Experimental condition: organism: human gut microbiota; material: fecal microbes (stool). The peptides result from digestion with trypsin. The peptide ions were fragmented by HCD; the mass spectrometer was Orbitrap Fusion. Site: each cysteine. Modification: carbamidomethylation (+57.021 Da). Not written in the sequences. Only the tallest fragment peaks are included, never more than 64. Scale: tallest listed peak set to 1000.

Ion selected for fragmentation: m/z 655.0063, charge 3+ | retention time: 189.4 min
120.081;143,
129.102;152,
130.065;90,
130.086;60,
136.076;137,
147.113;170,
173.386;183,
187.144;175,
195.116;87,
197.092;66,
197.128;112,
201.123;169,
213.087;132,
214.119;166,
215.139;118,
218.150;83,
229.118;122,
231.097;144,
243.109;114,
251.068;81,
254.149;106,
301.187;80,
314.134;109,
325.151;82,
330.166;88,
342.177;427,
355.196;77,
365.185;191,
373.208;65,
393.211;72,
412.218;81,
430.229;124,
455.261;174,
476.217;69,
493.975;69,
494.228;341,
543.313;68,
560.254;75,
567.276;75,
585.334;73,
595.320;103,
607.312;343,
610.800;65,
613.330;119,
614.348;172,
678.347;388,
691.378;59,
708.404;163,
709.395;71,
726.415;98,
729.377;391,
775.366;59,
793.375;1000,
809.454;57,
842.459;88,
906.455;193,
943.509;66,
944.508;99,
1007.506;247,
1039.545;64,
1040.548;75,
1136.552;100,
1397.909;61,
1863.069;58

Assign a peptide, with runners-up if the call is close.
1) VNQIGTITETLDAIEM[Oxidation]AK 99%

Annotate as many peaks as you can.
y1 147.113
y2 218.150
y3 365.185
y4 494.228
y5 607.312
y6 678.347
y7 793.375
y8 906.455
y9 1007.506
y10 1136.552
b2 214.119
b3 342.177
b4 455.261
b6 613.330
b7 726.415
y1-H2O 129.102
y1-NH3 130.086
y2-NH3 201.123
y3-CH4SO 301.187
y4-CH4SO 430.229
y4-H2O 476.217
y5-CH4SO 543.313
y6-CH4SO 614.348
y7-CH4SO 729.377
y7-H2O 775.366
y8-CH4SO 842.459
y9-CH4SO 943.509
b2-NH3 197.092
b3-NH3 325.151
b6-H2O 595.320
b7-H2O 708.404
b7-NH3 709.395
b8-H2O 809.454
b10-H2O 1039.545
a6 585.334
TI-CO internal 187.144
TI-H2O internal 197.128
TE-H2O internal 213.087
TI internal 215.139
LD internal 229.118
TE internal 231.097
NQ internal 243.109
TLD internal 330.166
GTIT internal 373.208
b10-H2O M+1 1040.548

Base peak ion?
mz=793.375; ion=y7; description=the last 7 residues (DAIEMAK), charge 1+

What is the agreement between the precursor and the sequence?
The deviation from the calculated m/z of 655.0066 is -0.5 ppm.

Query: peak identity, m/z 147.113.
m/z 147.113 is assigned as y1, that is, the last residue (K), charge 1+.